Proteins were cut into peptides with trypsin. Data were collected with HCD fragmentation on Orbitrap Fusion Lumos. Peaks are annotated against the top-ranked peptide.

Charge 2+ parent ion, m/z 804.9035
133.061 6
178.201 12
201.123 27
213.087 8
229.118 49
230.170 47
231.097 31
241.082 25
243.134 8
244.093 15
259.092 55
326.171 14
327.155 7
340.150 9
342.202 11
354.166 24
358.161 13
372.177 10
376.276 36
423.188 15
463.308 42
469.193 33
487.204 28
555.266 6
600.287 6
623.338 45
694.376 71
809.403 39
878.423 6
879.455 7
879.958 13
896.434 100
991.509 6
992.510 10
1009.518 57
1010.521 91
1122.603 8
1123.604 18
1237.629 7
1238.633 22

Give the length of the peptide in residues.
12 residues in total.

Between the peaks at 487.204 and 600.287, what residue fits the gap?
Peak-to-peak difference 113.083; matches leucine or isoleucine (L/I), residue mass 113.084.

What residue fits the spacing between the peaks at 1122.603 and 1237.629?
Subtraction gives 115.026, which matches the residue mass of aspartate (D) (115.027).

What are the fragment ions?
201.12 [int(LS)], 229.12 [int(ID)], 230.17 [tag ion], 231.10 [a2], 241.08 [b2-H2O], 243.13 [int(EI)], 259.09 [b2], 340.15 [int(EID-H2O)], 342.20 [int(IDI)], 354.17 [b3-H2O], 358.16 [int(EID)], 372.18 [b3], 376.28 [y1], 463.31 [y2], 469.19 [b4-H2O], 487.20 [b4], 600.29 [b5], 623.34 [y3], 694.38 [y4], 809.40 [y5], 878.42 [y6-H2O], 896.43 [y6], 991.51 [y7-H2O], 1009.52 [y7], 1122.60 [y8], 1237.63 [y9]

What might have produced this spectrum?
- EEIDILSDAC[Carbamidomethyl]SK[TMT6plex] | 99%

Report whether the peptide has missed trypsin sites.
It has none.